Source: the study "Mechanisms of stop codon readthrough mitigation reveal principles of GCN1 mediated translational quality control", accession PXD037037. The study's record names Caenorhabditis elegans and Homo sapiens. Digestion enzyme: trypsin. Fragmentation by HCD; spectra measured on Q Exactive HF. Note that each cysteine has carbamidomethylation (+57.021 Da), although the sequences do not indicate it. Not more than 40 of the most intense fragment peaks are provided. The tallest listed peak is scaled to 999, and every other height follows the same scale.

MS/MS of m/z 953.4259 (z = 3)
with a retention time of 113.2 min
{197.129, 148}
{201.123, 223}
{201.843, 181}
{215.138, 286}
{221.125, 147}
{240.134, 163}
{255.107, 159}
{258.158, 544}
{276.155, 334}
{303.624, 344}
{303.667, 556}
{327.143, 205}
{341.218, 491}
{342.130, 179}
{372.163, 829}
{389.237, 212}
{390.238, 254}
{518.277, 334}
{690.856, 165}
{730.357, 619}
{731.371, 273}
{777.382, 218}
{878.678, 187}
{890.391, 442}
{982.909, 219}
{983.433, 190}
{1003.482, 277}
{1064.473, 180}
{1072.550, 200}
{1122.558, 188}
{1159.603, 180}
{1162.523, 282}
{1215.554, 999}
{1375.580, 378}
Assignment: GQWVLM[Oxidation]YFGFTHCPDICPDELEK
Est. probability: 0.90
Mods: oxidation on M6
Chemical formula: C129H184N30O38S3
Theoretical neutral mass: 2857.2550 Da
Mass error: +0.3 ppm
Intensity explained: 45%
Bond coverage: 10 of 22
Protein's organism: Homo sapiens
Precursor neutral mass: 2857.256 Da
Residues whose order the peaks leave open: G1-W3, V4-M6, Y7-H12, P14-D15, P18-D19, E22-K23
Peak annotations: y2 = 276.155; int(PDE) = 342.130; b3 = 372.163; y3 = 389.237; y4 = 518.277; y6 = 730.357; y7 = 890.391; y8 = 1003.482; y17^2 = 1064.473; y10 = 1215.554; y11 = 1375.580